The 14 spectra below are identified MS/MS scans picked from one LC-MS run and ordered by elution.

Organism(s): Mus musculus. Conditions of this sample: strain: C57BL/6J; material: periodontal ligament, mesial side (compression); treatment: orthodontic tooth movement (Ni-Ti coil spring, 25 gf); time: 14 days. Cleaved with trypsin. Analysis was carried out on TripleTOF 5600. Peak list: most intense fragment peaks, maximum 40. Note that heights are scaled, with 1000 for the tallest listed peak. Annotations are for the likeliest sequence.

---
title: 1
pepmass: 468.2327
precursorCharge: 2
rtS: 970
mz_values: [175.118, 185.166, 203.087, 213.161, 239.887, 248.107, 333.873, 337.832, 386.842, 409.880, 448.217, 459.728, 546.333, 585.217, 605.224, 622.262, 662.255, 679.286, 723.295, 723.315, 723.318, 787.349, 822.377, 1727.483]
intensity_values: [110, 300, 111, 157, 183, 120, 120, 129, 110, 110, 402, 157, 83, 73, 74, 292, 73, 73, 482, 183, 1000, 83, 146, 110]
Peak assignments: 175.118 = y1 | 448.217 = y4 | 622.262 = y5 | 723.315 = y6 | 822.377 = y7 | 213.161 = b2 | 605.224 = y5-NH3 | 185.166 = a2 | 459.728 = precursor-NH3 2+
First choice: IVTC[+71.0371]GTDR (fairly high)

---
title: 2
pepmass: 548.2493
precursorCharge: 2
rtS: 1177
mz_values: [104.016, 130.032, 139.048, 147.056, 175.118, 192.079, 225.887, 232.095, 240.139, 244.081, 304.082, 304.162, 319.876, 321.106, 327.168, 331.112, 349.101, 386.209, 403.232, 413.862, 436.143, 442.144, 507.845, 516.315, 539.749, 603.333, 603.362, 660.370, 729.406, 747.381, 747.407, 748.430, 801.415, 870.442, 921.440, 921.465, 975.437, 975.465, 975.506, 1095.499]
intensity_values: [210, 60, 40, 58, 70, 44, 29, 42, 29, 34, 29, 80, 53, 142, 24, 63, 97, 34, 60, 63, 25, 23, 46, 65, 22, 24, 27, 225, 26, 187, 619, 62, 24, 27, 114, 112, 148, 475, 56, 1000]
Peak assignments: 175.118 = y1 | 304.162 = y2 | 403.232 = y3 | 516.315 = y4 | 660.370 = y6 | 747.407 = y7 | 921.440 = y8 | 349.101 = b2 | 386.209 = y3-NH3 | 147.056 = a1 | 321.106 = a2 | 1095.499 = precursor | 232.095 = int(SGS)
First choice: C[+71.0371]C[+71.0371]SGSLVER (fairly high)

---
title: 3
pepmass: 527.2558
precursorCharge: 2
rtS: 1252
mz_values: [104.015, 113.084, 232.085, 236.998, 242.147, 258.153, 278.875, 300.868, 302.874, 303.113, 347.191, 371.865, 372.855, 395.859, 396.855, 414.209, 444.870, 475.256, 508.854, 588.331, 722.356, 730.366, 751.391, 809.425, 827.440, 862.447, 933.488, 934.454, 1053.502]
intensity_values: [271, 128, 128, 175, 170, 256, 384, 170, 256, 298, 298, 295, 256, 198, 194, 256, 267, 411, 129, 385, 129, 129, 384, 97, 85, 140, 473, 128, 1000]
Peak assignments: 347.191 = y3 | 475.256 = y4 | 588.331 = y5 | 751.391 = y6 | 303.113 = b2 | 862.447 = y7-NH3 | 1053.502 = precursor
First choice: C[+71.0371]QYLQAEK (fairly high)

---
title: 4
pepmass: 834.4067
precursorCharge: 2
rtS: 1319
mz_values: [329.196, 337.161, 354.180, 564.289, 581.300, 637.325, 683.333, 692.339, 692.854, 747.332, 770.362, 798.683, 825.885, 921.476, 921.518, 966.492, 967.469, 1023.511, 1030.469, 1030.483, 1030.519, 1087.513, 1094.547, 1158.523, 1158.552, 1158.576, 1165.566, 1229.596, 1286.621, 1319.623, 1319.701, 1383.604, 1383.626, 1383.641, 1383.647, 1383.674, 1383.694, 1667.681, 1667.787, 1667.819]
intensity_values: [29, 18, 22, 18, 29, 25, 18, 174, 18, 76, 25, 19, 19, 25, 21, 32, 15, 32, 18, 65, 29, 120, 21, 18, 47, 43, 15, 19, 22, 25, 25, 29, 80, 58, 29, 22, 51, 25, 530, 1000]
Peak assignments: 329.196 = y3 | 747.332 = y6 | 1030.483 = y9 | 1087.513 = y10 | 1158.552 = y11 | 1229.596 = y12 | 1286.621 = y13 | 1383.647 = y14 | 692.339 = y14 2+ | 581.300 = b7 | 921.476 = b11 | 1165.566 = b13 | 770.362 = y7-CH4SO | 966.492 = y9-CH4SO | 1023.511 = y10-CH4SO | 1094.547 = y11-CH4SO | 683.333 = y14-H2O 2+ | 564.289 = b7-NH3 | 825.885 = precursor-NH3 2+ | 1667.819 = precursor | 354.180 = int(QPGA)
First choice: VGQPGAAGPVSPM[+15.9949]C[+71.0371]PGR (fairly high)

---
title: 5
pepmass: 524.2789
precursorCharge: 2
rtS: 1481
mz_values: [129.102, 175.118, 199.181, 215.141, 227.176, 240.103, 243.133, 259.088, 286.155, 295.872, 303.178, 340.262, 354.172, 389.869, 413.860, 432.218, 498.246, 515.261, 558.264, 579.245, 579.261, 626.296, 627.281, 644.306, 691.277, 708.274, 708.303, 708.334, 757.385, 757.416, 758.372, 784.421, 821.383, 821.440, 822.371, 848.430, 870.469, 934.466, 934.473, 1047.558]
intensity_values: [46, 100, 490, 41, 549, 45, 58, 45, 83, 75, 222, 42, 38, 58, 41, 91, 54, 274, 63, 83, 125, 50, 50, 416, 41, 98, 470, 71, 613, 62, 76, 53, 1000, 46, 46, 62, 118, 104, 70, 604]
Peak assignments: 175.118 = y1 | 303.178 = y2 | 432.218 = y3 | 579.261 = y4 | 708.303 = y5 | 821.383 = y6 | 934.466 = y7 | 227.176 = b2 | 340.262 = b3 | 286.155 = y2-NH3 | 515.261 = y4-CH4SO | 691.277 = y5-NH3 | 757.385 = y6-CH4SO | 870.469 = y7-CH4SO | 199.181 = a2 | 1047.558 = precursor | 215.141 = int(IE-CO) | 243.133 = int(IE)
First choice: LLIEM[Oxidation]EQR (high)
Modified residues: oxidation on M5
Mass error: +0.2 ppm

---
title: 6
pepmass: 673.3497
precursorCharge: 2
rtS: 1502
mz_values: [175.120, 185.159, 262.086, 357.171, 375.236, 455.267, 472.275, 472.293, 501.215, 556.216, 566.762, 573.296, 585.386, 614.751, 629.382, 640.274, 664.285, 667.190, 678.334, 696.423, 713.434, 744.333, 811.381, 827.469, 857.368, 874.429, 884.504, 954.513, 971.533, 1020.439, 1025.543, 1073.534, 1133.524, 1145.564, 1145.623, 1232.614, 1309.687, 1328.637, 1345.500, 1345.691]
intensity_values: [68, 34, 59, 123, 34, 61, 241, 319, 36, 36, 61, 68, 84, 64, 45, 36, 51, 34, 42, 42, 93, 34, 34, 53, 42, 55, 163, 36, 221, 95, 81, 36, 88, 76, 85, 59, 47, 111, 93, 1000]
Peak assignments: 175.120 = y1 | 375.236 = y3 | 472.293 = y4 | 585.386 = y5 | 713.434 = y6 | 827.469 = y7 | 884.504 = y8 | 971.533 = y9 | 1145.564 = y10 | 573.296 = y10 2+ | 1232.614 = y11 | 874.429 = b8 | 455.267 = y4-NH3 | 954.513 = y9-NH3 | 501.215 = b5-H2O | 857.368 = b8-NH3 | 1345.691 = precursor
First choice: ISC[+71.0371]SGNQLPTVR (fairly high)

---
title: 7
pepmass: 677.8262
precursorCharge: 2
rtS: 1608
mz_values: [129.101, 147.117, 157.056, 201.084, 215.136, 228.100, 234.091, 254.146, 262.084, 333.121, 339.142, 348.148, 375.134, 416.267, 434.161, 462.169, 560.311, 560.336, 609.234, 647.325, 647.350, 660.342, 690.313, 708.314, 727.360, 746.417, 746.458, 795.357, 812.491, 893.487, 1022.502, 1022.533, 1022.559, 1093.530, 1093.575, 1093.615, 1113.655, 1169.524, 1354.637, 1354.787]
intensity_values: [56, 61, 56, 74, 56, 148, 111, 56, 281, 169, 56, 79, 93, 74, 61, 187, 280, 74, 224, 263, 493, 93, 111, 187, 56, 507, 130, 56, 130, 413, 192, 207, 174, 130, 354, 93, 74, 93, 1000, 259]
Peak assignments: 416.267 = y3 | 560.311 = y5 | 647.350 = y6 | 746.417 = y7 | 893.487 = y8 | 1022.533 = y9 | 1093.575 = y10 | 262.084 = b2 | 333.121 = b3 | 462.169 = b4 | 609.234 = b5 | 708.314 = b6 | 234.091 = a2 | 375.134 = int(C[+71.0371]AE)
First choice: SC[+71.0371]AEFVSGSQLR (fairly high)

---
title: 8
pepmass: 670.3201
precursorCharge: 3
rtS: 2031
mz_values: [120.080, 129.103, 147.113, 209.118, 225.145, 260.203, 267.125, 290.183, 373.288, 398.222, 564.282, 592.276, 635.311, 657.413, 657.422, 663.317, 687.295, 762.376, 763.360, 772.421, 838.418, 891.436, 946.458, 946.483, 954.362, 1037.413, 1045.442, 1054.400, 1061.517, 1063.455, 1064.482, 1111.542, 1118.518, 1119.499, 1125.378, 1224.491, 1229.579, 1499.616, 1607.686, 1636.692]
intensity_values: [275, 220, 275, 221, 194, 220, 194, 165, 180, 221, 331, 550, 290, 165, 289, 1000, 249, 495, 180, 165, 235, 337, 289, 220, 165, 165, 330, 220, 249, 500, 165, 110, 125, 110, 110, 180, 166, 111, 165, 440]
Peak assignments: 147.113 = y1 | 373.288 = y3 | 657.413 = y5 | 772.421 = y6 | 946.483 = y7 | 1061.517 = y8 | 1118.518 = y9 | 592.276 = b5 | 663.317 = b6 | 762.376 = b7 | 891.436 = b8 | 1063.455 = b10 | 1499.616 = b13 | 1636.692 = b14 | 129.103 = y1-H2O | 1229.579 = y10-H2O | 1045.442 = b10-H2O | 564.282 = a5 | 398.222 = int(FHI) | 120.080 = Imm-F
First choice: [-17.0265]-QLTEHAVEGDC[+71.0371]DFHILK (fairly high)

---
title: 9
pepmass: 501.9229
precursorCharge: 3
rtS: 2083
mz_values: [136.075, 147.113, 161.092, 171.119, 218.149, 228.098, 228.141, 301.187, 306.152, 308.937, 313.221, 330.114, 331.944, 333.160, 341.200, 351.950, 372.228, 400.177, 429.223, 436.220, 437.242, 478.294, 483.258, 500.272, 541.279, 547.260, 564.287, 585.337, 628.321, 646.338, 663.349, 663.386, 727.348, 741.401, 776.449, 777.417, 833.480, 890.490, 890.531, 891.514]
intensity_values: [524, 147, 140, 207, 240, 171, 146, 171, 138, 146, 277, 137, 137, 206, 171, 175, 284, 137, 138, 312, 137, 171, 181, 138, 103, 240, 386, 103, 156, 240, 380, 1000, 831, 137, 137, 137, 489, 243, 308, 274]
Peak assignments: 147.113 = y1 | 218.149 = y2 | 436.220 = y4 | 564.287 = y5 | 727.348 = y6 | 777.417 = b8 | 301.187 = y3-CH4SO | 372.228 = y4-CH4SO | 547.260 = y5-NH3 | 663.349 = y6-CH4SO | 228.098 = b3-H2O | 161.092 = a2 | 136.075 = Imm-Y
First choice: STGLAFSLYQAM[Oxidation]AK (fairly high)
Modified residues: oxidation on M12
Mass error: +2.0 ppm

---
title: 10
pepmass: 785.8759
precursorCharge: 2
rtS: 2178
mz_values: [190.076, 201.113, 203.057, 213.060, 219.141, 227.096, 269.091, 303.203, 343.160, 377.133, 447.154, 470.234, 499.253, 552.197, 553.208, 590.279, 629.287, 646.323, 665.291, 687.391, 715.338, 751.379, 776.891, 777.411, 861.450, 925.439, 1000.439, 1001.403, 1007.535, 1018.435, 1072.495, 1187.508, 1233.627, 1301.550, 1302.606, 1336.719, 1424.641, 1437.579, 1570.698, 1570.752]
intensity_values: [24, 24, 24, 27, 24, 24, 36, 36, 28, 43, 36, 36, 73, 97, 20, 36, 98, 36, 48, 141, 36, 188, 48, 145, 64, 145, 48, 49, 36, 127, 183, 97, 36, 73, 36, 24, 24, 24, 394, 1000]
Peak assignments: 303.203 = y3 | 751.379 = y7 | 925.439 = y8 | 1072.495 = y9 | 1187.508 = y10 | 1301.550 = y11 | 499.253 = b5 | 646.323 = b6 | 1424.641 = b13 | 629.287 = b6-NH3 | 343.160 = int(IND)
First choice: VGINDFC[+71.0371]PM[+15.9949]GFGVK (fairly high)

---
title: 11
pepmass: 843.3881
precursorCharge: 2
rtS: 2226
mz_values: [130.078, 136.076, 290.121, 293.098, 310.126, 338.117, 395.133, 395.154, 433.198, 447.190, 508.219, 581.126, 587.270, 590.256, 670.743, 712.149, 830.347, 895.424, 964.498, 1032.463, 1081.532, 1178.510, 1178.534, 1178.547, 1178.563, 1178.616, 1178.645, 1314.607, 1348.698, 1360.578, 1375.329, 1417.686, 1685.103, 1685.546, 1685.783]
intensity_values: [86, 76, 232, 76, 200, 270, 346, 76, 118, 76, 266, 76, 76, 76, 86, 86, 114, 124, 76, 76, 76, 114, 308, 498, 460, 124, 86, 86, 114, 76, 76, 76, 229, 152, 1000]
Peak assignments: 433.198 = y4 | 895.424 = y7 | 1178.547 = y10 | 338.117 = b2 | 395.133 = b3 | 508.219 = b4 | 587.270 = b5-H2O | 310.126 = a2 | 136.076 = Imm-Y
First choice: YC[+71.0371]GLPGEYWLGNDK (fairly high)

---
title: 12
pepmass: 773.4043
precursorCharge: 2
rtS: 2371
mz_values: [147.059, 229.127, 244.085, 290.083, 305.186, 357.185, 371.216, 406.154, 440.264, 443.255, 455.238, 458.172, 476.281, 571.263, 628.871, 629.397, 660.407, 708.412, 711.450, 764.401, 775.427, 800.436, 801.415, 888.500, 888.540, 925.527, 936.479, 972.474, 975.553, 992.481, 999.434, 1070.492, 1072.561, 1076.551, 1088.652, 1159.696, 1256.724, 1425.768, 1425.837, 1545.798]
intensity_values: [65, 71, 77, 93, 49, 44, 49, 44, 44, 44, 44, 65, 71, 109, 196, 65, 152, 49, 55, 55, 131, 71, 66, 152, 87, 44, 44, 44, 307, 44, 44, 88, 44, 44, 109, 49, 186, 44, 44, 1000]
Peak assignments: 476.281 = y4 | 660.407 = y6 | 775.427 = y7 | 888.500 = y8 | 975.553 = y9 | 1088.652 = y10 | 1159.696 = y11 | 1256.724 = y12 | 628.871 = y12 2+ | 290.083 = b2 | 458.172 = b4 | 571.263 = b5 | 147.059 = a1 | 764.401 = precursor-H2O 2+ | 1545.798 = precursor
First choice: C[+71.0371]DPALSLDAITSLR (fairly high)

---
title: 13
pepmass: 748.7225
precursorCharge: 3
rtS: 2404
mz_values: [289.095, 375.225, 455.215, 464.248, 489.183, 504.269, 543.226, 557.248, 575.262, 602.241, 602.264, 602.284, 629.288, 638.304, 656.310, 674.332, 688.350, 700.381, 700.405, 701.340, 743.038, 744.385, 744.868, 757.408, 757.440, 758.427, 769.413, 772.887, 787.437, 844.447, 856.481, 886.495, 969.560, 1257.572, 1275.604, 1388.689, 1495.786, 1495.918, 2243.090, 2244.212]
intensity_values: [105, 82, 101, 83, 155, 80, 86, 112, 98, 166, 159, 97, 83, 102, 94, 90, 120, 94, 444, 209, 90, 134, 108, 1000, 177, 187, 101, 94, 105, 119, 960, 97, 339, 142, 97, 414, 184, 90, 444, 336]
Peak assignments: 375.225 = y3 | 504.269 = y4 | 700.381 = y6 | 757.408 = y7 | 856.481 = y8 | 969.560 = y9 | 289.095 = b3 | 489.183 = b5 | 602.264 = b6 | 701.340 = b7 | 1275.604 = b13 | 1388.689 = b14 | 1257.572 = b13-H2O | 743.038 = precursor-NH3 3+ | 455.215 = int(PVEE)
First choice: GGC[+71.0371]EAIVDTGTSLLVGPVEEVK (fairly high)

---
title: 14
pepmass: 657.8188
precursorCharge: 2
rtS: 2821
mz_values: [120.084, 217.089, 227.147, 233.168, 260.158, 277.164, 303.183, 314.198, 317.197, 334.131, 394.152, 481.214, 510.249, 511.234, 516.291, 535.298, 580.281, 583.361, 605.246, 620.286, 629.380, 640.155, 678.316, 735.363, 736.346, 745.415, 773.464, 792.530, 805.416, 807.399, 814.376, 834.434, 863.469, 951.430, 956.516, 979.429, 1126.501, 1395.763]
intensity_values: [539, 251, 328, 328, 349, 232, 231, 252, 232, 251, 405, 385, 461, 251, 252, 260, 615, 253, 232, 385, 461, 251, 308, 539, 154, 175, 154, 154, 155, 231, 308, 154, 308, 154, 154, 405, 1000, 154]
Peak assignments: 510.249 = y4 | 678.316 = y6 | 735.363 = y7 | 834.434 = y8 | 481.214 = b4 | 580.281 = b5 | 979.429 = b9 | 1126.501 = b10 | 120.084 = Imm-F
First choice: FGFEVGPAC[+71.0371]FLG (fairly high)